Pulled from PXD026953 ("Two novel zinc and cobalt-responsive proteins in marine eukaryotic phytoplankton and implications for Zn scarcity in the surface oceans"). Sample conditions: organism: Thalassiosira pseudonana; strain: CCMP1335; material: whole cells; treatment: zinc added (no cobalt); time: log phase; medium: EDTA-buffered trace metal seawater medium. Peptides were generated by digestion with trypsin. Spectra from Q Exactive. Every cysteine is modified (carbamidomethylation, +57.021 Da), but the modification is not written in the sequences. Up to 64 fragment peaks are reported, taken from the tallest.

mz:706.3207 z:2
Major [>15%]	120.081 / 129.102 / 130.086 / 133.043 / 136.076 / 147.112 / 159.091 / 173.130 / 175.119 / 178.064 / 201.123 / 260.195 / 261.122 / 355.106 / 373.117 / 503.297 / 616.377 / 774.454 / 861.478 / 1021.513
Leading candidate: ETCCSSALGWLK
Conf.: high, 99%
Mods: only the fixed ones | Molecular formula: C59H94N16O20S2 | Theoretical neutral mass: 1410.6272 Da | Precursor error: -0.2 ppm | Cleavages seen: 7 of 11 | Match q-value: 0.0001
Marked peaks: 129.10: y1-H2O, 130.09: y1-NH3, 133.04: immonium C(cam), 147.11: y1, 159.09: immonium W, 260.20: y2, 373.12: b3-H2O, 503.30: y4, 616.38: y5, 774.45: y7, 861.48: y8, 1021.51: y9